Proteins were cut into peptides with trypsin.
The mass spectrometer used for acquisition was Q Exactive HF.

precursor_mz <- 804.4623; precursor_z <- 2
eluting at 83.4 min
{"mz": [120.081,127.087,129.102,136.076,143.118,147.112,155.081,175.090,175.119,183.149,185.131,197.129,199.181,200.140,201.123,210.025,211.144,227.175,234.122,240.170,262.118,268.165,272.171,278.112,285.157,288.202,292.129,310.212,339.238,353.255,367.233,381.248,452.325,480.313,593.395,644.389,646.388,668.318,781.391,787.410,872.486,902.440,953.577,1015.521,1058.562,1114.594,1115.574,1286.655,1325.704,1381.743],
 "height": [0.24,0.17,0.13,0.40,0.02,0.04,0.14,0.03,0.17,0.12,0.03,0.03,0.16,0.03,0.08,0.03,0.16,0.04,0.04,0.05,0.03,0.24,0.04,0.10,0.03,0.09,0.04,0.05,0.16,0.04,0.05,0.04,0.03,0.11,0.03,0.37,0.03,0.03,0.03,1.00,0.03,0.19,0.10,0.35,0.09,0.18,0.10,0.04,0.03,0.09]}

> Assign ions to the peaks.
175.119 [y1 +R]; 288.202 [y2 +I]; 787.410 [y6]; 902.440 [y7 +D]; 1015.521 [y8 +L]; 1114.594 [y9 +V]; 1381.743 [y12 +GPL]; 227.175 [b2 +IL]; 381.248 [b4 +GP]; 593.395 [b6 +LV]; 199.181 [a2]; 353.255 [a4]; 268.165 [LGP internal]; 310.212 [PLV internal]; 367.233 [GPLV internal]

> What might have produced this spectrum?
ILGPLVLDPSWEIR
Reliability: confident, 99%